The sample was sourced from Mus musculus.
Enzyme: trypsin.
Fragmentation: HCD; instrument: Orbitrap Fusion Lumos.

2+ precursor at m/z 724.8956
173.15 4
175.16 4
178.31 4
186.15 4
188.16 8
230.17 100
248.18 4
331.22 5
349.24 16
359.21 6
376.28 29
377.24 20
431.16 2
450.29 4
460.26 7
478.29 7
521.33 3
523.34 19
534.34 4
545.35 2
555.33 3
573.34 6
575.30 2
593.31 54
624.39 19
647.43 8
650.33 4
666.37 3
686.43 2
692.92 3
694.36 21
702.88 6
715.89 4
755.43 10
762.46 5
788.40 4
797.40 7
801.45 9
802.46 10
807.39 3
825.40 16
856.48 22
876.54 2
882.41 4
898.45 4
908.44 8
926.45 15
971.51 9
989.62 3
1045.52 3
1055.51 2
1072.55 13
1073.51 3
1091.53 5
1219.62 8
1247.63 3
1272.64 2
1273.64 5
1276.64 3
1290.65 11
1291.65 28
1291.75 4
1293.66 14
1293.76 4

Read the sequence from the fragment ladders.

With m/z 724.8956 and charge 2+, the precursor has a neutral mass of 1447.777 Da.

Stepping through the y ions from the C-terminus, beginning from water plus a proton (19.018):
y1 376.28: +357.26 = K(+229.16)
y2 523.34: +147.06 = F
y3 624.39: +101.05 = T
y4 755.43: +131.04 = M
y5 856.48: +101.05 = T
y6 971.51: +115.03 = D
y7 1072.55: +101.04 = T
Subtract the last y ion from the whole peptide (MH+): 376.23 = F with the terminal +229.16

The b ladder begins at 1.007 (a proton) and is read from the N-terminus:
b1 377.24: +376.23 = F with the terminal +229.16
b2 478.29: +101.05 = T
b3 593.31: +115.02 = D
b4 694.36: +101.05 = T
b5 825.40: +131.04 = M
b6 926.45: +101.05 = T
b7 1073.51: +147.06 = F
The gap from the last b ion to the whole peptide (MH+, less water) is 357.26, which corresponds to K(+229.16)

Peptide match (+229.16)-FTDTMTFK(+229.16); calc. mass 1447.779 Da.

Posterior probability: 99%
Annotated peaks: whole tag = 230.17, b3 = 593.31, y1 = 376.28, y5 = 856.48, b4 = 694.36, b1 = 377.24, y3 = 624.39, y2 = 523.34, a1 = 349.24, b5 = 825.40, b6 = 926.45, y7 = 1072.55, y4 = 755.43, y6 = 971.51, b6-H2O = 908.44, a5 = 797.40, b2 = 478.29, a6 = 898.45, parent-H2O²⁺ = 715.89, a2 = 450.29, b7 = 1073.51, b5-H2O = 807.39, a4 = 666.37, a7 = 1045.52, b3-H2O = 575.30, b7-H2O = 1055.51